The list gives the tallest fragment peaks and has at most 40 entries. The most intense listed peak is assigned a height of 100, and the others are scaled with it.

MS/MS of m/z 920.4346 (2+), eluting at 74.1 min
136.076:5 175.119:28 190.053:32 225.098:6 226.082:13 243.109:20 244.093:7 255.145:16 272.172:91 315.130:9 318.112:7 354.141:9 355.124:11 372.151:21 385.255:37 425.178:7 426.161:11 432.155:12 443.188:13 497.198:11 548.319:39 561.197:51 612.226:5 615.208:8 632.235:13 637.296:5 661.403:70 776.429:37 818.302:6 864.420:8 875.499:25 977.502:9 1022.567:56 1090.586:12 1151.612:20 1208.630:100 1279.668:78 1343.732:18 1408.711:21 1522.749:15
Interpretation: (+42.01)-M(+15.99)QNEAGEFVDIYIPR
Chance of being right: 99%
Modifications: acetylation on the N-terminus and oxidation on M1 | Chemical formula: C81H122N20O27S | Theoretical neutral mass: 1838.8509 Da | Mass error: +2.0 ppm | Bond coverage: 14 of 14 | Species: Schistosoma mansoni | Neutral mass: 1838.855 Da
Peak identities:
136.076 → Imm-Y
175.119 → y1
190.053 → b1
226.082 → internal NE-H2O
243.109 → internal QN
244.093 → internal NE
255.145 → y2-NH3
272.172 → y2
315.130 → internal NEA
318.112 → b2
354.141 → internal QNE-H2O
372.151 → internal QNE
385.255 → y3
432.155 → b3
443.188 → internal QNEA
497.198 → b4-CH4SO
548.319 → y4
561.197 → b4
615.208 → b5-NH3
632.235 → b5
661.403 → y5
776.429 → y6
818.302 → b7
875.499 → y7
1022.567 → y8
1151.612 → y9
1208.630 → y10
1279.668 → y11
1408.711 → y12
1522.749 → y13

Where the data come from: The sample analysed here came from Schistosoma mansoni. Recorded for this sample: material: esophageal fragment; time: adult, 45 days after mouse infection. Proteolytic enzyme: trypsin.